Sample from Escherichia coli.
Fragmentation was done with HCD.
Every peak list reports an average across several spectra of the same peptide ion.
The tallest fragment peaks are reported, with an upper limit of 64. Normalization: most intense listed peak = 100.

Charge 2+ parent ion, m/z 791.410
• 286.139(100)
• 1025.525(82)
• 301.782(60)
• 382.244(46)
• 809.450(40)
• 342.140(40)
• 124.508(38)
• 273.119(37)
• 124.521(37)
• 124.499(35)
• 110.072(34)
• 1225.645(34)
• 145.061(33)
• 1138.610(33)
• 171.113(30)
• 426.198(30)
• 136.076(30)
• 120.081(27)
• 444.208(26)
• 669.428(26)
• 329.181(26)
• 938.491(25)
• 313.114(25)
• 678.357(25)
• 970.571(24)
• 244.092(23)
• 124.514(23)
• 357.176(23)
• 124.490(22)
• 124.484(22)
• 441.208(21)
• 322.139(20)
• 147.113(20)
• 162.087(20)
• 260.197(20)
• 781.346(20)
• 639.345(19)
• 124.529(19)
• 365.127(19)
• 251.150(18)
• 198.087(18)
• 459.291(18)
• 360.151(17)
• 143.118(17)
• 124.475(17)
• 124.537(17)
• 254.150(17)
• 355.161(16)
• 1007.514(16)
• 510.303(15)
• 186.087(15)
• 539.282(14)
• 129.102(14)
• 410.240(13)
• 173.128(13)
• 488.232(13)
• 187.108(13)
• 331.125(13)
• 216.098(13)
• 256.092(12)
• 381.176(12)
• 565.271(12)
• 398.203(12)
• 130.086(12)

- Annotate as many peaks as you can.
  286.139 (b3) | 1025.525 (y9) | 382.244 (y3) | 809.450 (y7) | 110.072 (immonium H) | 1225.645 (y11) | 1138.610 (y10) | 171.113 (b2) | 426.198 (b5-H2O) | 444.208 (b5) | 329.181 (a4) | 938.491 (y8) | 244.092 (GDA internal) | 357.176 (b4) | 639.345 (y5) | 143.118 (a2) | 1007.514 (y9-H2O) | 510.303 (y4) | 539.282 (b6-H2O) | 331.125 (GDAS internal)

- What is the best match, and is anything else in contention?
  LGDASLSEGLEQHLL (very strong, 99%)

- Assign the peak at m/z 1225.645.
  You are looking at y11 at m/z 1225.645, which corresponds to the last 11 residues (SLSEGLEQHLL), charge 1+.

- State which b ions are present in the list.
  b2, b3, b4 and b5.

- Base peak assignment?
  The ion b3 accounts for m/z 286.139: the first 3 residues (LGD), charge 1+.